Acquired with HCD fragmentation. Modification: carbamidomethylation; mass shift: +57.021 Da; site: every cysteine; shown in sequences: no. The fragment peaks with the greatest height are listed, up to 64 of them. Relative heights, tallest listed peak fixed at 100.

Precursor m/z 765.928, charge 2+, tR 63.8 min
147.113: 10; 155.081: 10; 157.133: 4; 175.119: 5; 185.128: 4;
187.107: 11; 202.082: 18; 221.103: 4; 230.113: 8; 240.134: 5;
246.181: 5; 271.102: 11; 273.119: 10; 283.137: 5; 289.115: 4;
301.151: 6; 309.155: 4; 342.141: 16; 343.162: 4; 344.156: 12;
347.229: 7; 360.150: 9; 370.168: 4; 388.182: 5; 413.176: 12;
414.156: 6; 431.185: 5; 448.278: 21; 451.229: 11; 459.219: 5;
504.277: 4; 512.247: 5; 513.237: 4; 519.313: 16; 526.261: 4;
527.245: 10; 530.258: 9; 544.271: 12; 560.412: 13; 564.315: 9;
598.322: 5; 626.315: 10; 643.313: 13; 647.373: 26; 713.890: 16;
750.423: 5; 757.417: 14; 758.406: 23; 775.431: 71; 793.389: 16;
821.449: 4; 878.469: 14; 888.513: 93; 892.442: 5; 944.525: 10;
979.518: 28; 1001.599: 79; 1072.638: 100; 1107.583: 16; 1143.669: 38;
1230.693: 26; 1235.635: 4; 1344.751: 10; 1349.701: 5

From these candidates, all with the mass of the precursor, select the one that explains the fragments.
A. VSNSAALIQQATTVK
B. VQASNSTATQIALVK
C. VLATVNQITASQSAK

Option A: VSNSAALIQQATTVK.

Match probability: 99%
Annotation:
1072.638 y10
888.513 y8
1001.599 y9
775.431 y7
1143.669 y11
647.373 y6
758.406 y7-NH3
448.278 y4
202.082 internal SN
519.313 y5
757.417 p-NH3 2+
344.156 internal NSAA
271.102 internal SNS-H2O
187.107 b2
147.113 y1
1344.751 y13
273.119 internal NSA
626.315 b7-NH3
360.150 internal SNSA
530.258 b6
230.113 internal SAA
347.229 y3
301.151 b3
459.219 b5
283.137 b3-H2O
246.181 y2
512.247 b6-H2O
388.182 b4
185.128 internal AL
370.168 b4-H2O
157.133 internal AL-CO
289.115 internal SNS